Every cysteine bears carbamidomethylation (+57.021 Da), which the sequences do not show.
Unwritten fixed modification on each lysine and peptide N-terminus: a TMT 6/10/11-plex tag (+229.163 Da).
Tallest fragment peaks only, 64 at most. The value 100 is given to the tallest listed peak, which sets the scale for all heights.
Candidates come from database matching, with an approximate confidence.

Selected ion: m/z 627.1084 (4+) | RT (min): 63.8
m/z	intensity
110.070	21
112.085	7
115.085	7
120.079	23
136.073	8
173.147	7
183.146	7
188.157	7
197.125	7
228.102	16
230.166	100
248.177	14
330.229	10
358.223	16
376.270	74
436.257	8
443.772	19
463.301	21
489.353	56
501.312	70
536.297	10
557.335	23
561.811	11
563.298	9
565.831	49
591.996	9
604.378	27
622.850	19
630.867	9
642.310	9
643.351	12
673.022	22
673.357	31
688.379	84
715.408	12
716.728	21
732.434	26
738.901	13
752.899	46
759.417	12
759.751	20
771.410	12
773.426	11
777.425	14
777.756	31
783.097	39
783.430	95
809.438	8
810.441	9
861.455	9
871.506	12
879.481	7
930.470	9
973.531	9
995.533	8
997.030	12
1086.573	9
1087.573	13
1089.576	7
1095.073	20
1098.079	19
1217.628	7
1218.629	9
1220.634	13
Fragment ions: 112.09 (imm. R-NH3), 120.08 (imm. F), 230.17 (whole tag), 330.23 (a(1)), 358.22 (b(1)), 376.27 (y(1)), 436.26 (y(5)-NH3++), 443.77 (b(5)++), 489.35 (y(2)), 501.31 (y(6)++), 557.34 (b(7)++), 565.83 (y(7)++), 592.00 (b(12)+++), 604.38 (y(3)), 622.85 (precursor-NH3++++), 630.87 (b(8)++), 673.02 (b(14)+++), 673.36 (b(14)+++ 13C), 688.38 (b(9)++), 715.41 (y(4)-NH3), 716.73 (y(15)+++), 732.43 (y(4)), 752.90 (b(10)++), 809.44 (b(11)++), 810.44 (y(11)++), 871.51 (y(5)-NH3)
Best candidate: QGGGKLNFDELRQDLK
Confidence: near certain
Could also be: none in contention
Modified residues: only the fixed ones
Precursor error: -10.9 ppm
Bond coverage: 11 of 15
Neutral mass: 2504.404 Da
Order not fixed by the main ion series: G2-K5, L6-N7

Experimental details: Source species: Mus musculus. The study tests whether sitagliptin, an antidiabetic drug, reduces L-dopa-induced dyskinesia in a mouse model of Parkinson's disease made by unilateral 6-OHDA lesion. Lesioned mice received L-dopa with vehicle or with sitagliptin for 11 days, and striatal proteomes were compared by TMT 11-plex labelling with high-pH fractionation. Enzyme used for proteolysis: trypsin. Instrument used: Orbitrap Exploris 240. Fragmentation used: HCD.